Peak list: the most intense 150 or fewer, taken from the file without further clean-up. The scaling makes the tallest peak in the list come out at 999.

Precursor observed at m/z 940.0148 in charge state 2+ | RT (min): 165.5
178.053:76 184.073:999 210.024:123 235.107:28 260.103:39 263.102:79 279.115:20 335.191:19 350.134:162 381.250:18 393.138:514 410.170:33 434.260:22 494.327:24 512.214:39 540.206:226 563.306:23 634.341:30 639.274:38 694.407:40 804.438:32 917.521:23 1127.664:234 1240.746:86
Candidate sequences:
1) (carb)-SFDFVLPLLGLAEVTSK (0.90)
Formula: C88H139N19O26
Intensity explained: 51%
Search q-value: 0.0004
Taxon: Salmo salar
Neutral mass: 1878.015 Da
Order not shown by the fragments: S1-D3, P7-L8, G10-L11, T15-K17
Peak labels: y3 335.191; y4 434.260; y5 563.306; y6 634.341; y8 804.438; y9 917.521; y11 1127.664; y12 1240.746; b3 393.138; b4 540.206; b5 639.274; b2-H2O 260.103; a4 512.214; int FD-CO 235.107; int FD 263.102; int PLLG 381.250; int FDF 410.170

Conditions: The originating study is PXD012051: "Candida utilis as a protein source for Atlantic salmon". organism=Salmo salar. Atlantic salmon were fed a fishmeal control diet or diets with soybean meal and/or Candida utilis yeast to study distal intestine responses and plasma proteome changes. Plasma from four fish per diet (fishmeal, soybean meal, soybean meal plus 200 g/kg C. utilis, fishmeal plus 200 g/kg C. utilis) was sampled after 30 days of feeding and analysed by label-free proteomics. Sample details: material: blood plasma. Proteolysis was carried out with trypsin. Acquired on Q Exactive.